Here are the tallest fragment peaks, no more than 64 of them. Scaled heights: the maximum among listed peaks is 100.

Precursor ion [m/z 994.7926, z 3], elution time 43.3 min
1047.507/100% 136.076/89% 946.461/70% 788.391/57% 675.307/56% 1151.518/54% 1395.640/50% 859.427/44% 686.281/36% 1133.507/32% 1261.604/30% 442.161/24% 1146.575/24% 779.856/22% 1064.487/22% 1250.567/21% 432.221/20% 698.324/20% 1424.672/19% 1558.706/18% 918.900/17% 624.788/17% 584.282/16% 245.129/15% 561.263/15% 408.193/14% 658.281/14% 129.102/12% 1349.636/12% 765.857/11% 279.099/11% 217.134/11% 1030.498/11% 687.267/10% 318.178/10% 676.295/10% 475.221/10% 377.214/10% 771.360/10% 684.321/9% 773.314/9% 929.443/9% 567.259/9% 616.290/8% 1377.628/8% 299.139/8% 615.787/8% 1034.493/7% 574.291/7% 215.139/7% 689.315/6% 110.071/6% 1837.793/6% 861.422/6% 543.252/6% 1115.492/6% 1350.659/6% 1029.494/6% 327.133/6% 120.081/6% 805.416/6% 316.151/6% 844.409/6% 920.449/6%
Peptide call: ELGFHPYGYSPFYYDVTSALNENGNK
Posterior probability: 0.99
Close rivals: n/a
Elemental formula: C138H188N32O43 | Theoretical neutral mass: 2981.3508 Da | Error: +1.7 ppm | Share of listed intensity explained: 85% | Bonds covered: 16 of 25 | Organism: Cellulophaga lytica
Ions assigned:
immonium H: 110.071
immonium F: 120.081
y1-H2O: 129.102
immonium Y: 136.076
a2: 215.139
int PF-CO: 217.134
int PF: 245.129
int YD: 279.099
int YY-CO: 299.139
int DVT: 316.151
y3: 318.178
int YY: 327.133
int PFY: 408.193
y4: 432.221
int YYD: 442.161
y5-H2O: 543.252
y5: 561.263
b10-H2O²⁺: 567.259
b5: 584.282
b11-H2O²⁺: 615.787
b11-H2O²⁺ M+1: 616.290
b11²⁺: 624.788
y6-NH3: 658.281
y6: 675.307
int PFYYD: 686.281
b12-H2O²⁺: 689.315
b12²⁺: 698.324
y7-NH3: 771.360
b13²⁺: 779.856
y7: 788.391
y8: 859.427
b15²⁺: 918.900
y9: 946.461
y10-H2O: 1029.494
y10: 1047.507
b9: 1064.487
b10-H2O: 1133.507
y11: 1146.575
b10: 1151.518
y12: 1261.604
b12-H2O: 1377.628
b12: 1395.640
y13: 1424.672
b13: 1558.706

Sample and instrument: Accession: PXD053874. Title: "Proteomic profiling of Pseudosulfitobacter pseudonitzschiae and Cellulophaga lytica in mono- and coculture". The study's record names Cellulophaga lytica and Pseudosulfitobacter pseudonitzschiae. Sample conditions: material: cells from agar colonies; medium: RMAR agar (1.2% agar). The protease used was trypsin. Instrument: Orbitrap Exploris 480 (fragmentation by HCD).